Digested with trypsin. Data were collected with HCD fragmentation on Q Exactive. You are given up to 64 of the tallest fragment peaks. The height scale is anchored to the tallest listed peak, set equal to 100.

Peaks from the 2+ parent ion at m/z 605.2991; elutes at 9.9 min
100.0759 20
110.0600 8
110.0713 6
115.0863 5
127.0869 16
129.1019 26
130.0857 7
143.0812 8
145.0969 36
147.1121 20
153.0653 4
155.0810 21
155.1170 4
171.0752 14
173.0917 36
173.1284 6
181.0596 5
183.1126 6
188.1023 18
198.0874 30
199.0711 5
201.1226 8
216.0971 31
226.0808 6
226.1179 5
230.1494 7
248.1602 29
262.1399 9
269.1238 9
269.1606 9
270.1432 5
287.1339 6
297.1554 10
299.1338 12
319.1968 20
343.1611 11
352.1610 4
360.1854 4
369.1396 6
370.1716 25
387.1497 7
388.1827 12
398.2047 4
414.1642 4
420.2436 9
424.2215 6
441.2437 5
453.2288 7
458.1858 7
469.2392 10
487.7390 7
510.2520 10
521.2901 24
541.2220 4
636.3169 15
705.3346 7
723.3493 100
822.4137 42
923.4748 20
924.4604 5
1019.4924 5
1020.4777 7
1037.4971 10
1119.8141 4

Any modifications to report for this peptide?
None to report.

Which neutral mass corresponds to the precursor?
Neutral mass: 1208.584 Da; formula: (m/z − 1.00728) × 2.

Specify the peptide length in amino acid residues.
Number of residues: 12.

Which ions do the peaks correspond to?
y(1): 147.1121
y(3): 319.1968
y(4): 420.2436
y(5): 521.2901
y(6): 636.3169
y(7): 723.3493
y(8): 822.4137
y(10): 1037.4971
b(2): 173.0917
b(3): 287.1339
b(4): 388.1827
y(1)-H2O: 129.1019
y(1)-NH3: 130.0857
y(2)-NH3: 201.1226
y(7)-H2O: 705.3346
y(9)-H2O 2+: 453.2288
y(10)-H2O: 1019.4924
y(10)-NH3: 1020.4777
y(10)-H2O 2+: 510.2520
b(2)-H2O: 155.0810
b(3)-H2O: 269.1238
b(4)-H2O: 370.1716
b(5)-H2O: 469.2392
a(2): 145.0969
a(4): 360.1854
internal TN-CO: 188.1023
internal TN-H2O: 198.0874
internal TN: 216.0971

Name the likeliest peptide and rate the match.
ATNTVSDTTTAK [confident]

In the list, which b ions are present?
b2, b3 and b4.